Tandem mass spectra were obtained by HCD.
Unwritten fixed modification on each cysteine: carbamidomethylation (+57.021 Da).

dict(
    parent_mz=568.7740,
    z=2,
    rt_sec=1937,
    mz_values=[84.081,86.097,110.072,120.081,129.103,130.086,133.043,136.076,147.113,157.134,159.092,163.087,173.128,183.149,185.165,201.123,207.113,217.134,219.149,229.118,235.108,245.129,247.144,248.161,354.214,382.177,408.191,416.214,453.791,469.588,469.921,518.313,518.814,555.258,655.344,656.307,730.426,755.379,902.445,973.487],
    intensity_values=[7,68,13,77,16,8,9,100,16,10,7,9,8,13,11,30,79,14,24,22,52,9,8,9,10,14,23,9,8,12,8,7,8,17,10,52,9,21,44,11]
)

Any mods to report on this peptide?
No modification to report.

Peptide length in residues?
It contains 9 residues.

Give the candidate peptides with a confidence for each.
YAFVTFCTK, 0.99

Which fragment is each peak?
147.113 (y1), 248.161 (y2), 408.191 (y3), 555.258 (y4), 656.307 (y5), 755.379 (y6), 902.445 (y7), 973.487 (y8), 235.108 (b2), 382.177 (b3), 129.103 (y1-H2O), 130.086 (y1-NH3), 207.113 (a2), 173.128 (internal VT-CO), 201.123 (internal VT), 219.149 (internal FV-CO), 247.144 (internal FV), 84.081 (immonium K-NH3), 120.081 (immonium F), 133.043 (immonium C(cam)), 136.076 (immonium Y)